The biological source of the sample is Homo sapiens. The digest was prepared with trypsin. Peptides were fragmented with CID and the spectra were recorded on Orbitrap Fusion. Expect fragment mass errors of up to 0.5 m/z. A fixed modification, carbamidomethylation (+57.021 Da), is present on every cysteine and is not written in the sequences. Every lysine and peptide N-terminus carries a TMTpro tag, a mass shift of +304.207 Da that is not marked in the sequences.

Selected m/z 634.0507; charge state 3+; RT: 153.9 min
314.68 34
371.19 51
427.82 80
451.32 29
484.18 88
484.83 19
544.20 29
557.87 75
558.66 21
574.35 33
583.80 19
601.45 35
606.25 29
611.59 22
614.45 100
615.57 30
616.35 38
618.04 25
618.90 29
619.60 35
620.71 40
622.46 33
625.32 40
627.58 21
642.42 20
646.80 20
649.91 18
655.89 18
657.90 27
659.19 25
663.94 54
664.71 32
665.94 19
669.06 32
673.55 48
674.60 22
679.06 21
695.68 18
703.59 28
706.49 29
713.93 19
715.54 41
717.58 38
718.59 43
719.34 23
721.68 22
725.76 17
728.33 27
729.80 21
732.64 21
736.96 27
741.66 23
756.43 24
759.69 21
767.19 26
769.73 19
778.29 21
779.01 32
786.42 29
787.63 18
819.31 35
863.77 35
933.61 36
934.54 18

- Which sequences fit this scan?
  GEHLLLFLVQTVAR [very high]

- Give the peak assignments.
  314.68 [b3(2+)] | 371.19 [b4(2+)] | 427.82 [b5(2+)] | 557.87 [b7(2+)] | 574.35 [y5] | 614.45 [b8(2+)] | 663.94 [b9(2+)] | 673.55 [y6] | 674.60 [y6 13C] | 728.33 [b10(2+)] | 741.66 [b4] | 786.42 [y7] | 863.77 [b13(2+)] | 933.61 [y8] | 934.54 [y8 13C]

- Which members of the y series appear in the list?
  y5, y6, y7 and y8.